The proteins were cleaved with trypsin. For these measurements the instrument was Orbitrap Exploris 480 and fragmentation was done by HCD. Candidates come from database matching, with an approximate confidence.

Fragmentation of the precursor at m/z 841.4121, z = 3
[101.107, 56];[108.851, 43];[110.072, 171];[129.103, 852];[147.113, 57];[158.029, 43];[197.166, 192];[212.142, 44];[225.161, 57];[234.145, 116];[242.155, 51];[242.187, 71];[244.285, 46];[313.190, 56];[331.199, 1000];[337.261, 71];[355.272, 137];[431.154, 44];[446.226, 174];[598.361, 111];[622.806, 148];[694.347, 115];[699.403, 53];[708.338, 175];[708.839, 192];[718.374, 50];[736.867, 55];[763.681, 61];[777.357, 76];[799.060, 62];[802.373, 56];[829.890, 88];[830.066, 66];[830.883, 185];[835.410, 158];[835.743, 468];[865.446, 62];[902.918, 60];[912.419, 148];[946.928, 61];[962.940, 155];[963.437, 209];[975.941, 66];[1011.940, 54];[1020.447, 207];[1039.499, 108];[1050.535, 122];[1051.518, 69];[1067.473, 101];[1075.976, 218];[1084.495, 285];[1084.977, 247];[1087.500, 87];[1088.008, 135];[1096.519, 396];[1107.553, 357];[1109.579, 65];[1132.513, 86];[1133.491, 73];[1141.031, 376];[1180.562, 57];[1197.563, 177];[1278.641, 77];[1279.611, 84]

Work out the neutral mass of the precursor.
That works out to 2521.214 Da: (m/z − 1.00728) × 3.

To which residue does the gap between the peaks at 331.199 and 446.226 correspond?
Observed difference: 115.027. Matching residue: aspartate (D). Residue mass: 115.027.

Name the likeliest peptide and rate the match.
{"KIIQDTYGGMGNHGGGAFSGKDPSK": 0.99}

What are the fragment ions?
a1+ 101.107
imm H 110.072
y1-H2O+ 129.103
y1+ 147.113
b2-NH3+ 225.161
y2+ 234.145
b2+ 242.187
y3-H2O+ 313.190
y3+ 331.199
b3-H2O+ 337.261
b3+ 355.272
y4+ 446.226
b5+ 598.361
y13++ 622.806
b6+ 699.403
b13++ 708.338
b13++ iso1 708.839
y7+ 718.374
y17++ 802.373
y18++ 830.883
precursor-H2O+++ 835.410
precursor-NH3+++ 835.743
y8+ 865.446
b18++ 902.918
y19++ 912.419
y20++ 962.940
y20++ iso1 963.437
y21-NH3++ 1011.940
y21++ 1020.447
y11+ 1050.535
y22-NH3++ 1075.976
y22++ 1084.495
b22-H2O++ 1087.500
b22-NH3++ 1088.008
b22++ 1096.519
b10+ 1107.553
y23-NH3++ 1132.513
y23++ 1141.031
y24++ 1197.563